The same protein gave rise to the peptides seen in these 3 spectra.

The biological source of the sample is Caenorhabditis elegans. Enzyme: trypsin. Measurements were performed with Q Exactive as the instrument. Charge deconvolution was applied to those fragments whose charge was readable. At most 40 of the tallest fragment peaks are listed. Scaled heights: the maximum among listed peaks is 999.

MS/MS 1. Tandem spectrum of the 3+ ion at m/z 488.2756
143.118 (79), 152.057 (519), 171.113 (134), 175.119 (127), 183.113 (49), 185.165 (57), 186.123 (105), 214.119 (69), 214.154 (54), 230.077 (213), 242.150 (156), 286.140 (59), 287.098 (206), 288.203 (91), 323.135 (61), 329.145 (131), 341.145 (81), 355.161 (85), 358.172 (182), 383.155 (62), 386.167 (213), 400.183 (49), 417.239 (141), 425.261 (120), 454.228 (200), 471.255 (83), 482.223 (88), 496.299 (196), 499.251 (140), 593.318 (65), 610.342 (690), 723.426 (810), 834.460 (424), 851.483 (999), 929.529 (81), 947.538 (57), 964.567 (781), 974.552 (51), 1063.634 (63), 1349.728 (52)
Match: LGDNVIQINAHLR 99%
Labelled peaks:
143.118 79 a2
152.057 519 ?
171.113 134 b2
175.119 127 y1
183.113 49 ?
185.165 57 ?
186.123 105 internal-NV-CO
214.119 69 internal-NV
214.154 54 internal-IQ-CO
230.077 213 internal-DN
242.150 156 internal-IQ
286.140 59 b3
287.098 206 internal-GDN
288.203 91 y2
323.135 61 ?
329.145 131 internal-DNV
341.145 81 ?
355.161 85 ?
358.172 182 ?
383.155 62 b4-NH3
386.167 213 internal-GDNV
400.183 49 b4
417.239 141 ?
425.261 120 y3
454.228 200 ?
471.255 83 a5
482.223 88 b5-NH3
496.299 196 y4
499.251 140 b5
593.318 65 y5-NH3
610.342 690 y5
723.426 810 y6
834.460 424 y7-NH3
851.483 999 y7
929.529 81 ?
947.538 57 y8-NH3
964.567 781 y8
974.552 51 ?
1063.634 63 y9
1349.728 52 y12

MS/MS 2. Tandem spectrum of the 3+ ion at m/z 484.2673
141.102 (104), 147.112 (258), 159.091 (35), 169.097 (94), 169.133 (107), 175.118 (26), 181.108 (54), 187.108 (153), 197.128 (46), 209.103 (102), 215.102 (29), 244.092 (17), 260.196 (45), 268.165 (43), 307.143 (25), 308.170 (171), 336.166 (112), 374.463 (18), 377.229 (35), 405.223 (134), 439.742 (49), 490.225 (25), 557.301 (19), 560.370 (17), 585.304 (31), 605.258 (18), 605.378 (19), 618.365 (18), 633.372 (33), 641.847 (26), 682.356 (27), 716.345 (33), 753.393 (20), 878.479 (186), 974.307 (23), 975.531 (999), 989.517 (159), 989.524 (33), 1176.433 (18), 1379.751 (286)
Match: APVAHPPYINMIK 99%
Labelled peaks:
141.102 104 a2
147.112 258 y1
159.091 35 ?
169.097 94 b2
169.133 107 internal-PV-CO
175.118 26 ?
181.108 54 internal-AH-CO
187.108 153 ?
197.128 46 internal-PV
209.103 102 internal-AH
215.102 29 ?
244.092 17 ?
260.196 45 y2
268.165 43 b3
307.143 25 ?
308.170 171 internal-VAH
336.166 112 ?
374.463 18 ?
377.229 35 ?
405.223 134 internal-PVAH
439.742 49 y7²⁺
490.225 25 ?
557.301 19 ?
560.370 17 ?
585.304 31 internal-PPYIN
605.258 18 ?
605.378 19 ?
618.365 18 y5
633.372 33 ?
641.847 26 y11²⁺
682.356 27 ?
716.345 33 internal-PPYINM
753.393 20 ?
878.479 186 y7
974.307 23 ?
975.531 999 y8
989.517 159 ?
989.524 33 ?
1176.433 18 ?
1379.751 286 y12

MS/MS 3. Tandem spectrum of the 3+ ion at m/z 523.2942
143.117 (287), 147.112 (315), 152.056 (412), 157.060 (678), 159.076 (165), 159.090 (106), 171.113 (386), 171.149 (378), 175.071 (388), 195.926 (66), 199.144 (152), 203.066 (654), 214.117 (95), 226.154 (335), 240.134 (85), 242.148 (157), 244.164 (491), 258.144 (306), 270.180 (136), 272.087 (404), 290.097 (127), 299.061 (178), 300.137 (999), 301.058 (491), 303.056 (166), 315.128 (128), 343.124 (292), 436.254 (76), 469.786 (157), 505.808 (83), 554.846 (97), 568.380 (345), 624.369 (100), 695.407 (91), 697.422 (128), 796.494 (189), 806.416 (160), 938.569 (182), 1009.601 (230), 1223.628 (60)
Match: SDSAVVAAAVEPKVPK 99%
Labelled peaks:
143.117 287 ?
147.112 315 y1
152.056 412 ?
157.060 678 ?
159.076 165 ?
159.090 106 ?
171.113 386 ?
171.149 378 ?
175.071 388 a2
195.926 66 ?
199.144 152 ?
203.066 654 b2
214.117 95 internal-AAA
226.154 335 y2-H2O
240.134 85 internal-SAV-H2O
242.148 157 internal-VAA
244.164 491 y2
258.144 306 internal-SAV
270.180 136 internal-AVV
272.087 404 b3-H2O
290.097 127 b3
299.061 178 ?
300.137 999 ?
301.058 491 ?
303.056 166 ?
315.128 128 ?
343.124 292 b4-H2O
436.254 76 ?
469.786 157 y9²⁺
505.808 83 ?
554.846 97 ?
568.380 345 y5
624.369 100 ?
695.407 91 ?
697.422 128 y6
796.494 189 y7
806.416 160 ?
938.569 182 y9
1009.601 230 y10
1223.628 60 ?

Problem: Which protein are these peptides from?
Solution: Histone 24 (his-24, P10771).

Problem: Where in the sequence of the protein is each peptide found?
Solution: SDSAVVAAAVEPKVPK (2-17), APVAHPPYINMIK (34-46), LGDNVIQINAHLR (73-85).

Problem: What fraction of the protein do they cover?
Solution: The protein has 208 residues and they cover 42 of them (20%).